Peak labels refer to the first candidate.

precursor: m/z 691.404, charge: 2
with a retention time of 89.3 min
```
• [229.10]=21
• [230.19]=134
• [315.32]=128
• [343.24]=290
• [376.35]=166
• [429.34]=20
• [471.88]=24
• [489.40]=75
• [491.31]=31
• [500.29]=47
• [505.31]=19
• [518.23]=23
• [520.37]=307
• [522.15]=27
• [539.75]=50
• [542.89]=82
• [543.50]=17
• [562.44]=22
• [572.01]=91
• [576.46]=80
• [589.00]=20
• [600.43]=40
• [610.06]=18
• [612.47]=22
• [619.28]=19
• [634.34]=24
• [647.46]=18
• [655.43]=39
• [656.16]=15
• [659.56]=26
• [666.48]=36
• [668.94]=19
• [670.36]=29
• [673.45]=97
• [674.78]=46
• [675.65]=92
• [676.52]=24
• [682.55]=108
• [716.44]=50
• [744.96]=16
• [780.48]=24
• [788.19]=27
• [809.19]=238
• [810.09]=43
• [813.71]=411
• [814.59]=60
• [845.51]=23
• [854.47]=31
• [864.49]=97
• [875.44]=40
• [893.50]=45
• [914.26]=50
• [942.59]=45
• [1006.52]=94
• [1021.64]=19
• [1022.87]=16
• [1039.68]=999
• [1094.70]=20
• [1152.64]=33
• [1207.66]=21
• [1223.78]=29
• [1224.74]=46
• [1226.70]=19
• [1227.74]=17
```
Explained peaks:
  489.40 y4
  716.44 y6
  845.51 y7
  942.59 y8
  471.88 y8^2
  1039.68 y9
  520.37 y9^2
  343.24 b1
  666.48 b4
  780.48 b5
  893.50 b6
  1094.70 b8
  1207.66 b9
  875.44 b6-18
  315.32 a1
  682.55 precursor-18^2
Hits:
1) (+229.16)-LPPENLSNLR - 0.99
Modified residues: a TMT 6/10/11-plex tag on the N-terminus; Formula: C58[13C]4H105N16[15N]O18; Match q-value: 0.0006; Neutral mass: 1380.793 Da; Residues whose order the peaks leave open: S7-N8

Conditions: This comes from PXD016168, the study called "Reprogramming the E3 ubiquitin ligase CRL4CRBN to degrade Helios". The sample under study is from Homo sapiens. Sample conditions: run type: fraction series; strain: Jurkat; material: cells; health: T-cell acute lymphoblastic leukemia cell line; time: 4 hours; tmt channels: vehicle (DMSO) x3, ALV1 1 µM, ALV2 1 µM; fraction: 15. Proteolysis: trypsin. The instrument in this experiment was Orbitrap Fusion Lumos; ions were fragmented by CID. Fragments were measured at unit resolution, so match them within 0.5 m/z.